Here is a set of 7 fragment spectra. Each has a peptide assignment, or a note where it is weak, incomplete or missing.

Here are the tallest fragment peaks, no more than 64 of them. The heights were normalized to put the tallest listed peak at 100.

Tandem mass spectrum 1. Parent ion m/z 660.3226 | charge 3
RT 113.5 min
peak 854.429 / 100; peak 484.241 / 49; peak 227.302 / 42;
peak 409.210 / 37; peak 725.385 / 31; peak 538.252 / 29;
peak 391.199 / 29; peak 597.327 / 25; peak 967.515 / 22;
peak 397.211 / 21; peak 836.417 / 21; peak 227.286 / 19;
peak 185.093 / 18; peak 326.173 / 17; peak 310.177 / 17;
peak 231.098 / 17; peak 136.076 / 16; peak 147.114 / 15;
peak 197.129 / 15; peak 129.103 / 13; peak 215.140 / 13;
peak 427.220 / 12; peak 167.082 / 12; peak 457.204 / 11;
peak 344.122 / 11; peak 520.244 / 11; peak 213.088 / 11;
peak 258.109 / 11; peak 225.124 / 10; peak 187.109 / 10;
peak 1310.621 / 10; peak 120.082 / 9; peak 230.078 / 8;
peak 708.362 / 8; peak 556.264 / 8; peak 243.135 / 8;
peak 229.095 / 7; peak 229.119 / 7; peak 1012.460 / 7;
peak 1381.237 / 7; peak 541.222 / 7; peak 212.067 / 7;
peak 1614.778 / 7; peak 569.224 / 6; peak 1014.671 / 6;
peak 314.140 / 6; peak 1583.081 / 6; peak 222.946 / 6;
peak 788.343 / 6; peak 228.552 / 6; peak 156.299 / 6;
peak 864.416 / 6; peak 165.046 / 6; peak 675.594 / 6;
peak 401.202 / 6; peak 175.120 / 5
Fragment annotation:
147.114,y1 +K
310.177,y2 +Y
397.211,y3 +S
484.241,y4 +S
597.327,y5 +I
725.385,y6 +Q
854.429,y7 +E
967.515,y8 +I
1310.621,y11 +DNN
225.124,b2 +[Glu->pyro-Glu]-EL
326.173,b3 +T
427.220,b4 +T
556.264,b5 +E
1012.460,b9
129.103,y1-H2O
708.362,y6-NH3
836.417,y7-H2O
409.210,b4-H2O
538.252,b5-H2O
197.129,a2
213.088,internal TE-H2O
215.140,internal LT
229.095,internal NN
229.119,internal ID
230.078,internal DN
231.098,internal TE
243.135,internal EI
258.109,internal EQ
344.122,internal DNN
457.204,internal IDNN
136.076,Y immonium
Putative peptide: [Glu->pyro-Glu]-ELTTEIDNNIEQISSYK (65%)

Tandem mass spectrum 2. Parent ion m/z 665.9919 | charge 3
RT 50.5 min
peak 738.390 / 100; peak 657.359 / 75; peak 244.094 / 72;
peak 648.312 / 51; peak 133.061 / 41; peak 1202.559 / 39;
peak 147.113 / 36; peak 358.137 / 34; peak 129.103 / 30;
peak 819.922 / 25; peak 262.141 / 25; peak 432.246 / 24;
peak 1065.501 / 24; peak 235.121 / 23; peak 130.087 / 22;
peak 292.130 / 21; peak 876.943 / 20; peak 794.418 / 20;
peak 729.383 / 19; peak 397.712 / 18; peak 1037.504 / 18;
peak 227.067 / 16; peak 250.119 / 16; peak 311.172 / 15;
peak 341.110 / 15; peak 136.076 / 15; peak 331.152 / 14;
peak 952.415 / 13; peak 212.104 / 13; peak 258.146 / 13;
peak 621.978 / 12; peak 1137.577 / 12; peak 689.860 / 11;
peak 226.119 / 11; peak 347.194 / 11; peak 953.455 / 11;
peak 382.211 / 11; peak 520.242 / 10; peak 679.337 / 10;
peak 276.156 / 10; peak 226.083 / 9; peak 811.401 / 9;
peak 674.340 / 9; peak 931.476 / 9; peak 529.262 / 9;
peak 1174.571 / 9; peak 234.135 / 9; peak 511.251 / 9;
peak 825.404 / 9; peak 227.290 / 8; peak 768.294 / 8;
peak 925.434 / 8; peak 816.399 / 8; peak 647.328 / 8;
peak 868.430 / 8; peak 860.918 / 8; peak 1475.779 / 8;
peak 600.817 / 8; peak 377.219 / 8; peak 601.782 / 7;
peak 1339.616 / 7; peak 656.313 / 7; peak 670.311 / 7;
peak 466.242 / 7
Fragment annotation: none
Putative peptide: none found

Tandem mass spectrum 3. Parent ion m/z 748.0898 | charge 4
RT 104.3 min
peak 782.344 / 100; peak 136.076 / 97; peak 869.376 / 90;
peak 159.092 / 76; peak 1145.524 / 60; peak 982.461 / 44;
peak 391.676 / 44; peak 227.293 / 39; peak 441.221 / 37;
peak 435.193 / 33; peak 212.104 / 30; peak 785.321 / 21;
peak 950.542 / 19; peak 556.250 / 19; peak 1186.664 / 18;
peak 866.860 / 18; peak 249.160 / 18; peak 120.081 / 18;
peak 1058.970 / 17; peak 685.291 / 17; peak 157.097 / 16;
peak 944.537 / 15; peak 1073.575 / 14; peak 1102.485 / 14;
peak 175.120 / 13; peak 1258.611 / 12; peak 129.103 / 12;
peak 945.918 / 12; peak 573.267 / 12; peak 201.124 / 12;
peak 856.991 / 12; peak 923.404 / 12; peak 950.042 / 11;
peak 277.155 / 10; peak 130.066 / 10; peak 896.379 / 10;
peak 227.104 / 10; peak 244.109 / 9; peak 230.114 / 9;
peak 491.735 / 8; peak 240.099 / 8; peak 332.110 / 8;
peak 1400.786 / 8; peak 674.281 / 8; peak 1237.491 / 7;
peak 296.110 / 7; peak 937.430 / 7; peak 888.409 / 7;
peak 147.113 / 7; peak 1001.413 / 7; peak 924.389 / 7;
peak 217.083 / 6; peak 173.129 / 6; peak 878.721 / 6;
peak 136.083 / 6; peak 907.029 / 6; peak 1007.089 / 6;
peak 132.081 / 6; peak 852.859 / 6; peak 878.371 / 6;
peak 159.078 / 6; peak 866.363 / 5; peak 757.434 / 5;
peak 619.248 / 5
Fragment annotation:
175.120,y1 +R
441.221,y3 +HE
556.250,y4 +D
685.291,y5 +E
782.344,y6 +P
391.676,y6^2+
869.376,y7 +S
435.193,y7^2+
982.461,y8 +L
491.735,y8^2+
1145.524,y9 +Y
573.267,y9^2+
1258.611,y10 +I
157.097,b2 +VG
896.379,b8
878.371,b8-H2O
129.103,a2
173.129,internal IS-CO
201.124,internal IS
227.104,internal PE
244.109,internal GW
249.160,internal YI-CO
277.155,internal YI
120.081,F immonium
136.076,Y immonium
159.092,W immonium
Putative peptide: VGWSDEISPENGFQYIYLSPEDHER + a sodium ion in place of a proton (+21.982 Da) (site open) (40%)

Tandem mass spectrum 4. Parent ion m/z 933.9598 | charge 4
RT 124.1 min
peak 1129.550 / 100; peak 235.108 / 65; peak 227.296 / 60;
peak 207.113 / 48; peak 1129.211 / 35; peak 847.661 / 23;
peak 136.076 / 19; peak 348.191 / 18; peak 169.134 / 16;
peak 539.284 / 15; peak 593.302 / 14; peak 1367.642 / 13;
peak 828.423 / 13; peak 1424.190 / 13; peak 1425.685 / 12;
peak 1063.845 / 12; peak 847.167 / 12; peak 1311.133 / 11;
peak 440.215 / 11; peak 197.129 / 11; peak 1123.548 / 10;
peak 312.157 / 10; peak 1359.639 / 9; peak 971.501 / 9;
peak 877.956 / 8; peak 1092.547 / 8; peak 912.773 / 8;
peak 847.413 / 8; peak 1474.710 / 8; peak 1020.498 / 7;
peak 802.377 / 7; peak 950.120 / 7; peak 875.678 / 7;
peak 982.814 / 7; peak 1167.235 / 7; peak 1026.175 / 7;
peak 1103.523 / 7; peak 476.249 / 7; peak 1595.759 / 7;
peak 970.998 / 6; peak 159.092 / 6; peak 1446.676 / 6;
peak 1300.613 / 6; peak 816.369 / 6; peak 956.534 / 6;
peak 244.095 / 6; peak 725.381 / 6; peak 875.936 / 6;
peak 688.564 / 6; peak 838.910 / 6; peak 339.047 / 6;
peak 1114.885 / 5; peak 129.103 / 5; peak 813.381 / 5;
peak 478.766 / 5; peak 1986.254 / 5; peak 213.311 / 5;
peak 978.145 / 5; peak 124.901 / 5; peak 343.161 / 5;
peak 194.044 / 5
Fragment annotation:
476.249,y5
956.534,y9
478.766,y9^2+
593.302,y11^2+ +ND
1300.613,y12 +D
828.423,y15^2+ +EIL
877.956,y16^2+ +V
970.998,y17^2+ +W
1092.547,y19^2+ +DQ
1367.642,y24^2+
1424.190,y25^2+ +I
982.814,y26^3+ +V
1063.845,y28^3+ +DQ
1129.211,y30^3+ +PV
847.167,y30^4+
235.108,b2 +AY
348.191,b3 +I
129.103,y1-H2O
207.113,a2
312.157,internal PVD
343.161,internal VDQ
440.215,internal PVDQ
539.284,internal PVDQV
136.076,Y immonium
159.092,W immonium
847.413,y30^4+ M+1
847.661,y30^4+ M+2
971.501,y17^2+ M+1
1129.550,y30^3+ M+1
Putative peptide: AYIPVDQVINGEEVDQWVEILDNDRNPIQGGSK and a sodium ion in place of a proton (+21.982 Da), position not fixed by the fragments (40%)

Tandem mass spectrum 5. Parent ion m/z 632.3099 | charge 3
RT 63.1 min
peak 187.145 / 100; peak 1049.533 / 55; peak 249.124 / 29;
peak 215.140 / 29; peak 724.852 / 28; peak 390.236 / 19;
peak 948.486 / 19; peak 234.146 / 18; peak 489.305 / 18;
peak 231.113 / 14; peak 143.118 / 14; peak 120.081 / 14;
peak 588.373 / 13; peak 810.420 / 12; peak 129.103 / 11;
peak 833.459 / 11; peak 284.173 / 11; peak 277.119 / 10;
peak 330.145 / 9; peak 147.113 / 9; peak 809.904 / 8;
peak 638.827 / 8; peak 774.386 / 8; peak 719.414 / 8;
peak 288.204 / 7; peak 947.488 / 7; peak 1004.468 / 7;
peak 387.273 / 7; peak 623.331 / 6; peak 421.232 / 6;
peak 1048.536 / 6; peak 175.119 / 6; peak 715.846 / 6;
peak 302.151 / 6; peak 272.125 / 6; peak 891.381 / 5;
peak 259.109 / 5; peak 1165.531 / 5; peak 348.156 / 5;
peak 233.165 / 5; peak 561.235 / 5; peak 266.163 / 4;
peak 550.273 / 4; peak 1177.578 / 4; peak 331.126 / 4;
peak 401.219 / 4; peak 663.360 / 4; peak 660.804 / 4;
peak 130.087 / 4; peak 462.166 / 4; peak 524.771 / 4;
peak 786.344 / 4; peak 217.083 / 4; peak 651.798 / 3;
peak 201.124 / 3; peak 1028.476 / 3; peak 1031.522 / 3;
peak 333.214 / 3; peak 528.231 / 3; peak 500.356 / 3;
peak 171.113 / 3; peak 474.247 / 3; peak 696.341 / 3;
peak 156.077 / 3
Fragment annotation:
147.113,y1 +K
284.173,y2 +H
421.232,y3 +H
550.273,y4 +E
663.360,y5 +I
810.420,y6 +F
947.488,y7 +H
474.247,y7^2+
1048.536,y8 +T
524.771,y8^2+
1177.578,y9 +E
638.827,y10^2+ +V
696.341,y11^2+ +N[Deamidated]
724.852,y12^2+ +G
774.386,y13^2+ +V
809.904,y14^2+ +A
277.119,b2 +EF
348.156,b3 +A
129.103,y1-H2O
130.087,y1-NH3
266.163,y2-H2O
715.846,y12-H2O^2+
259.109,b2-H2O
330.145,b3-H2O
249.124,a2
272.125,internal VGN[Deamidated]
120.081,F immonium
Putative peptide: EFAVGN[Deamidated]VETHFIEHHK (99%)
Calculated mass: 1893.9010 Da

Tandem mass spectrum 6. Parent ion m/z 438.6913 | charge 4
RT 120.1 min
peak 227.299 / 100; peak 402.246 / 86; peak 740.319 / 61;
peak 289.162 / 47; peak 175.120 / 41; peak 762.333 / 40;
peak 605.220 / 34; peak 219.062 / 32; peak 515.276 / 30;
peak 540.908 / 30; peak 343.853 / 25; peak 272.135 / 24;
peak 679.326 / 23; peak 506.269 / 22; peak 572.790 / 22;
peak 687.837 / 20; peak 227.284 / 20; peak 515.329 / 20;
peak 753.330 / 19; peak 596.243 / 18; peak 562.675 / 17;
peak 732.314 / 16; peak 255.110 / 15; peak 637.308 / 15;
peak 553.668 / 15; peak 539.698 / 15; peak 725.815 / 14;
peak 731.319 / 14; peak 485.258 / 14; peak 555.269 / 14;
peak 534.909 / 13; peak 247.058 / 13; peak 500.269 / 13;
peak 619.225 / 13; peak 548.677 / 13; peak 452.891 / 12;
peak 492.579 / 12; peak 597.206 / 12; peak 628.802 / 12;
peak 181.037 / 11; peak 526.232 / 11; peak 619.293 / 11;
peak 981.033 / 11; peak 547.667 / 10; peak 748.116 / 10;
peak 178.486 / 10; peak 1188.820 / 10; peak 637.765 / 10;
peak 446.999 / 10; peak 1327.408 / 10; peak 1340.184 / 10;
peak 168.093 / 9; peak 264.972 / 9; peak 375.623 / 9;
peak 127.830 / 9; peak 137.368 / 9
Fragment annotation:
175.120,y1 +R
289.162,y2 +N
402.246,y3 +L
515.329,y4 +I
572.790,y9^2+
637.308,y10^2+ +E
687.837,y11^2+ +T
762.333,y12^2+ +C[Methylthio]
272.135,y2-NH3
628.802,y10-NH3^2+
679.326,y11-NH3^2+
753.330,y12-H2O^2+
Putative peptide: MPC[Methylthio]TEDYLSLILNR with a calcium ion in place of two protons (+37.947 Da); the site is not settled (90%)

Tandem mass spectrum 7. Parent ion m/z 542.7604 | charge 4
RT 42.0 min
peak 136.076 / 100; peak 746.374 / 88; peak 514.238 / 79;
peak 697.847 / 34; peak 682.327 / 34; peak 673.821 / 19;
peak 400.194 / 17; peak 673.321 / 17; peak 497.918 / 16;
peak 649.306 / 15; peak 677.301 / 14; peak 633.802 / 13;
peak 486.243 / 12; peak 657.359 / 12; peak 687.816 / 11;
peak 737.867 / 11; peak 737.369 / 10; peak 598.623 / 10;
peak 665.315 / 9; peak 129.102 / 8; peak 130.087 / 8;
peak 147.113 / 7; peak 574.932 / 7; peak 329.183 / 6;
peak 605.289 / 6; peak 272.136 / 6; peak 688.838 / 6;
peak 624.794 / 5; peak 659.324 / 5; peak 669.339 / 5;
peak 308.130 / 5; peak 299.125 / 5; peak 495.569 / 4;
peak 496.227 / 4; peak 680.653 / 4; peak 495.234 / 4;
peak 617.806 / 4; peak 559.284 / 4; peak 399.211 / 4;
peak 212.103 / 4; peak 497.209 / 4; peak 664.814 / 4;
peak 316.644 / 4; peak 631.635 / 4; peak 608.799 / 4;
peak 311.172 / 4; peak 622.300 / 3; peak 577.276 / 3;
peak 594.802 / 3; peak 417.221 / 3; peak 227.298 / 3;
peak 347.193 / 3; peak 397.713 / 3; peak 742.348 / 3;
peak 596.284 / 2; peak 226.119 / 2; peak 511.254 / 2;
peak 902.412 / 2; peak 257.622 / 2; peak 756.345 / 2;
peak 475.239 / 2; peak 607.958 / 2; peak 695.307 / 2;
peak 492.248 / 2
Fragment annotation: none
Putative peptide: not identified

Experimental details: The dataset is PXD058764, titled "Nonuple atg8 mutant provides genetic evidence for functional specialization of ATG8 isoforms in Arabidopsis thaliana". The material is from Arabidopsis thaliana. Recorded for this sample: strain: Col-0; material: seedlings, 7-day-old; extract: streptavidin pull-down of biotinylated proteins, on-bead trypsin digest. Proteins were proteolysed with trypsin. Instrument and fragmentation method: Orbitrap Exploris 480, HCD.